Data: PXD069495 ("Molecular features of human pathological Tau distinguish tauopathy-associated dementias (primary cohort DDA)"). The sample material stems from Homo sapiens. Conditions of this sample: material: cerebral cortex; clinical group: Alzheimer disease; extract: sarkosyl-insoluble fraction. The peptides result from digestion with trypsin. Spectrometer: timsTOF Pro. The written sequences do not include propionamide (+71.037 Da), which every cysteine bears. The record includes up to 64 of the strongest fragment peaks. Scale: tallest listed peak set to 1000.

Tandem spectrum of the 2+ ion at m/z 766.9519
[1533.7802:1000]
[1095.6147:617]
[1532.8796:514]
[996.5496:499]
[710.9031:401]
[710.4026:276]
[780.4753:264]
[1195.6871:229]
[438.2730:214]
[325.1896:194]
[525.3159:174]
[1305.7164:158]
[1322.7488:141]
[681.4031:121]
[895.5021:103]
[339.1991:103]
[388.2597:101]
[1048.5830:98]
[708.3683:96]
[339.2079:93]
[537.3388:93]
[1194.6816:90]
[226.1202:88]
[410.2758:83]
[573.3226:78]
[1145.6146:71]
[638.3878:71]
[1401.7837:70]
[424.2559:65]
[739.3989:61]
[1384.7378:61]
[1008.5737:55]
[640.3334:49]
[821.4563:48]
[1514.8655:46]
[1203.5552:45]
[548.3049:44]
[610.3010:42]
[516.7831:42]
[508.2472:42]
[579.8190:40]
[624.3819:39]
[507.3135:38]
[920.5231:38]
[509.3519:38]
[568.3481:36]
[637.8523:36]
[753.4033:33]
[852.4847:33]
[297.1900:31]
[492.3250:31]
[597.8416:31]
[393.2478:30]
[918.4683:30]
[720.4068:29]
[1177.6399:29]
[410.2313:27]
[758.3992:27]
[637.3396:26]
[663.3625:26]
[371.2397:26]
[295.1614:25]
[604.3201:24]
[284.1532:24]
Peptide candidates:
  LPQVVTDVGVHLQK (0.99)
Theoretical neutral mass: 1531.8722 Da; Precursor error: +11.1 ppm; Intensity explained: 66%; Protein: Volume-regulated anion channel subunit LRRC8A (LRRC8A, Q8IWT6); Residues: 558-571; Species: Homo sapiens; Measured neutral mass: 1531.889 Da; Order not fixed by the main ion series: L12-K14
Annotated peaks: 388.2597 y3 +LQK, 525.3159 y4 +H, 624.3819 y5 +V, 681.4031 y6 +G, 780.4753 y7 +V, 895.5021 y8 +D, 996.5496 y9 +T, 1095.6147 y10 +V, 548.3049 y10^2+, 1194.6816 y11 +V, 597.8416 y11^2+, 1322.7488 y12 +Q, 710.4026 y13^2+ +P, 339.1991 b3 +LPQ, 438.2730 b4 +V, 537.3388 b5 +V, 638.3878 b6 +T, 753.4033 b7 +D, 852.4847 b8 +V, 1008.5737 b10 +GV, 1145.6146 b11 +H, 573.3226 b11^2+, 1177.6399 y11-17, 1305.7164 y12-17, 1401.7837 y13-18, 410.2758 a4, 1532.8796 p, 226.1202 PQ internal, 325.1896 PQV internal, 424.2559 PQVV internal, 640.3334 PQVVTD internal, 710.9031 y13^2+ isotope